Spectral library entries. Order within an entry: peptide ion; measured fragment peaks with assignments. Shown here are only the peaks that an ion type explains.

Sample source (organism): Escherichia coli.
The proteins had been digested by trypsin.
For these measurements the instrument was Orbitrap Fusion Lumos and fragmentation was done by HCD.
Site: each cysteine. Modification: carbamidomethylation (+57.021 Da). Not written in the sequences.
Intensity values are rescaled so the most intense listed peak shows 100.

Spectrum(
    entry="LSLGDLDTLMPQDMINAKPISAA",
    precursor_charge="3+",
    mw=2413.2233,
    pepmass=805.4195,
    msms={159.077: (8, "internal SA"), 161.093: (9, "y2"), 226.119: (10, "internal PQ"), 248.125: (11, "y3"), 341.147: (31, "internal PQD"), 442.765: (6, "y9++"), 458.263: (26, "y5"), 472.188: (12, "internal MPQD"), 585.272: (7, "internal PQDMI"), 586.358: (20, "y6"), 657.395: (15, "y7"), 669.844: (5, "y13-NH3++"), 670.344: (7, "y13-NH3++ isotope"), 678.355: (100, "y13++"), 699.316: (7, "internal PQDMIN"), 714.370: (8, "b7"), 743.876: (30, "y14++"), 771.438: (61, "y8"), 797.407: (10, "b8-H2O"), 815.417: (10, "b8"), 884.522: (25, "y9"), 910.491: (17, "b9-H2O"), 928.502: (29, "b9"), 1015.564: (7, "y10"), 1041.531: (27, "b10-H2O"), 1059.542: (62, "b10"), 1084.063: (10, "b20++"), 1118.575: (7, "b21-H2O++"), 1119.076: (11, "b21-NH3++"), 1127.579: (6, "b21++"), 1130.590: (13, "y11"), 1355.701: (12, "y13"), 1399.681: (15, "b13"), 1530.721: (13, "b14")}
)
Match confidence: 0.99

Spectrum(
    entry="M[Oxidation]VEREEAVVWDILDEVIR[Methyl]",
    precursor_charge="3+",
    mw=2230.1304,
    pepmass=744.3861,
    msms={159.092: (35, "immonium W"), 189.135: (14, "y1"), 227.176: (9, "internal IL"), 302.115: (12, "internal WD"), 302.220: (11, "y2"), 401.183: (21, "internal VWD"), 401.288: (11, "y3"), 431.194: (19, "b7++"), 480.728: (39, "b8++"), 530.263: (40, "b9++"), 530.333: (19, "y4"), 586.821: (15, "y9++"), 623.302: (15, "b10++"), 645.359: (65, "y5"), 680.816: (31, "b11++"), 737.358: (18, "b12++"), 758.444: (91, "y6"), 793.900: (13, "b13++"), 861.380: (41, "b7"), 871.527: (42, "y7"), 960.448: (100, "b8"), 965.472: (9, "b16++"), 986.554: (72, "y8"), 1059.517: (98, "b9"), 1172.634: (77, "y9"), 1271.703: (18, "y10"), 1360.624: (23, "b11")}
)
Match confidence: 0.90